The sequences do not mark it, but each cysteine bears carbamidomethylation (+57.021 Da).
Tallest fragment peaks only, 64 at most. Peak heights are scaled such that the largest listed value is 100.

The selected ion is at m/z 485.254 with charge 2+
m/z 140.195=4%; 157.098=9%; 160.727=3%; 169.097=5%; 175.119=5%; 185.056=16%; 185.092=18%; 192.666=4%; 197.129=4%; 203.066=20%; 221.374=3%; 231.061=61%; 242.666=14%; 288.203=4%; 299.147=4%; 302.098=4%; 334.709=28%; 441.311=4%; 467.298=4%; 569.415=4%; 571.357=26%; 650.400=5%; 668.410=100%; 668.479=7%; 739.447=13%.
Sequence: DDAPSPVLR
ID confidence: 99%
Modifications: none | Bonds covered: 6 of 8 | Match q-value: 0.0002 | Neutral mass: 968.493 Da | Order taken from the database: P6-V7
Annotation: 157.098 (int PS-CO), 169.097 (int AP), 175.119 (y(1)), 185.092 (int PS), 197.129 (int PV), 203.066 (a(2)), 231.061 (b(2)), 242.666 (y(4)(2+)), 288.203 (y(2)), 302.098 (b(3)), 334.709 (y(6)(2+)), 467.298 (y(4)-NH3), 571.357 (y(5)), 650.400 (y(6)-H2O), 668.410 (y(6)), 739.447 (y(7))

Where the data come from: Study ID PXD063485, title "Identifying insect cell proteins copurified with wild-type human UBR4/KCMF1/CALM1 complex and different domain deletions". The sample was prepared from Trichoplusia ni. The sample: strain: High Five cells; material: purified recombinant human UBR4/KCMF1/CALM1 complex with copurified insect proteins; extract: HisTrap affinity and size-exclusion purification. The peptides result from digestion with Asp-N. Which instrument and fragmentation? Orbitrap Exploris 480 and HCD.